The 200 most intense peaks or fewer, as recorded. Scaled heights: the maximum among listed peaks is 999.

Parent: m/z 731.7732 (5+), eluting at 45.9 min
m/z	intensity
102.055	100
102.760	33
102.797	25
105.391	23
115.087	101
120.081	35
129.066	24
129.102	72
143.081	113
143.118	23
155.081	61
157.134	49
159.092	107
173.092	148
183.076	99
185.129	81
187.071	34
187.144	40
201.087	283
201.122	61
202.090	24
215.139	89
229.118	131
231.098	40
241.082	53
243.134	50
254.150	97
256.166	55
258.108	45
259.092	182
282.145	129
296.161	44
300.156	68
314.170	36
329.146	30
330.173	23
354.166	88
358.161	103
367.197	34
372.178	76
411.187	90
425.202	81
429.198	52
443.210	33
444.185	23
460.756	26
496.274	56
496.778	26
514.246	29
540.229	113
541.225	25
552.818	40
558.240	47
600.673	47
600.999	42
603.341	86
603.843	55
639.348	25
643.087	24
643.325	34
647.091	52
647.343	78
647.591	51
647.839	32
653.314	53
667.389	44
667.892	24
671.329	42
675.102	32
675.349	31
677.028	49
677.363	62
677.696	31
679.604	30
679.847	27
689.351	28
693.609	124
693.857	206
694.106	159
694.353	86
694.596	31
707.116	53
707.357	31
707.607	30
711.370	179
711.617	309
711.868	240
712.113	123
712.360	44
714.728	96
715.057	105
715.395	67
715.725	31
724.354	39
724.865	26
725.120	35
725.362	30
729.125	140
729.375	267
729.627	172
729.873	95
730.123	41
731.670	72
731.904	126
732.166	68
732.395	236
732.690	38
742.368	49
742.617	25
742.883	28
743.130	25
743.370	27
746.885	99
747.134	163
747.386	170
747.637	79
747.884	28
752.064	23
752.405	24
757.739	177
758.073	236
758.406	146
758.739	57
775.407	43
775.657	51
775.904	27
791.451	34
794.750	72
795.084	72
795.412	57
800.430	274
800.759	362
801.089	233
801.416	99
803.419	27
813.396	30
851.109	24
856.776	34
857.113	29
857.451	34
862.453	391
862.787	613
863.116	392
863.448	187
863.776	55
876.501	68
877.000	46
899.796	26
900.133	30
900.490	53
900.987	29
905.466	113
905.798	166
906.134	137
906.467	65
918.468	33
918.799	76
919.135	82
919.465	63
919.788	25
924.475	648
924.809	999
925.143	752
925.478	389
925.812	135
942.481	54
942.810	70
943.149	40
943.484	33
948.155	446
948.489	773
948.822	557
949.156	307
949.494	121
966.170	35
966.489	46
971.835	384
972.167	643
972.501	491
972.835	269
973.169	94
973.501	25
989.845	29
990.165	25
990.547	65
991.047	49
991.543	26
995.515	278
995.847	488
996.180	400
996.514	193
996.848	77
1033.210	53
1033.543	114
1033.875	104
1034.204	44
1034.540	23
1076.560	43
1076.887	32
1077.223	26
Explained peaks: a(1) (102.055), int. AA-CO (115.087), imm(F) (120.081), int. AG (129.066), int. AA (143.081), int. LA-CO (157.134), imm(W) (159.092), a(2) (173.092), b(2)-H2O (183.076), int. LA (185.129), int. GE (187.071), int. TL-CO (187.144), b(2) (201.087), int. VE-CO (201.122), b(2) iso1 (202.090), int. TL (215.139), int. VE (229.118), int. EE-CO (231.098), int. EE-H2O (241.082), int. EL (243.134), int. LAA (256.166), int. QE (258.108), int. EE (259.092), b(3)-H2O (282.145), int. ELA-H2O (296.161), b(3) (300.156), int. ELA (314.170), int. AAGE (329.146), int. EEL-H2O (354.166), int. VEE (358.161), int. EEL (372.178), b(4)-H2O (411.187), b(4) (429.198), int. EWQ (444.185), y(9)^2 (460.756), y(10)^2 (496.274), y(10)^2 iso1 (496.778), b(5)-H2O (540.229), y(11)^2 (552.818), b(5) (558.240), y(16)^3 (600.673), y(12)^2 (603.341), y(12)^2 iso1 (603.843), b(6)-H2O (653.314), y(13)^2 (667.389), y(13)^2 iso1 (667.892), b(6) (671.329), y(18)^3 (677.028), y(18)^3 iso1 (677.363), y(18)^3 iso2 (677.696), y(19)^3 (714.728), y(19)^3 iso1 (715.057), y(19)^3 iso2 (715.395), y(19)^3 iso3 (715.725), b(7)-H2O (724.354), b(7)-H2O iso1 (725.362), b(7) (742.368), y(20)^3 (757.739), y(20)^3 iso1 (758.073), y(20)^3 iso2 (758.406), y(20)^3 iso3 (758.739), y(21)^3 (800.430), y(21)^3 iso1 (800.759), y(21)^3 iso2 (801.089), y(21)^3 iso3 (801.416), b(8) (813.396), y(22)^3 (862.453), y(22)^3 iso1 (862.787), y(22)^3 iso2 (863.116), y(22)^3 iso3 (863.448), y(23)^3 (905.466), y(23)^3 iso1 (905.798), y(23)^3 iso2 (906.134), y(23)^3 iso3 (906.467), y(24)^3 (924.475), y(24)^3 iso1 (924.809), y(24)^3 iso2 (925.143), y(24)^3 iso3 (925.478), y(25)^3 (948.155), y(25)^3 iso1 (948.489), y(25)^3 iso2 (948.822), y(25)^3 iso3 (949.156), y(26)^3 (971.835), y(26)^3 iso1 (972.167), y(26)^3 iso2 (972.501), y(26)^3 iso3 (972.835), y(27)^3 (995.515), y(27)^3 iso1 (995.847), y(27)^3 iso2 (996.180), y(27)^3 iso3 (996.514), y(28)^3 (1033.210), y(28)^3 iso1 (1033.543), y(28)^3 iso2 (1033.875), y(28)^3 iso3 (1034.204)
Leading candidate: EAVEELAAAGEWQELNDRFYKTLAFGTGGLRGR
Confidence: very high
Other contenders: n/a
Modifications: none
Monoisotopic mass: 3653.8227 Da
Mass error: +1.9 ppm
Matched intensity: 70%
Cleavages seen: 20 of 32
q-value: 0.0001
Species: Akkermansia muciniphila

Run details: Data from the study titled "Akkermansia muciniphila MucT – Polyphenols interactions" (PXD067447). The origin of the sample is Akkermansia muciniphila ATCC BAA-835. The sample: strain: MucT (ATCC BAA-835); material: cells; medium: basal medium; treatment: vehicle control; time: 21 h. The protein sample was treated with trypsin for digestion. Mass spectrometer: Orbitrap Exploris 480. Fragmentation method: HCD.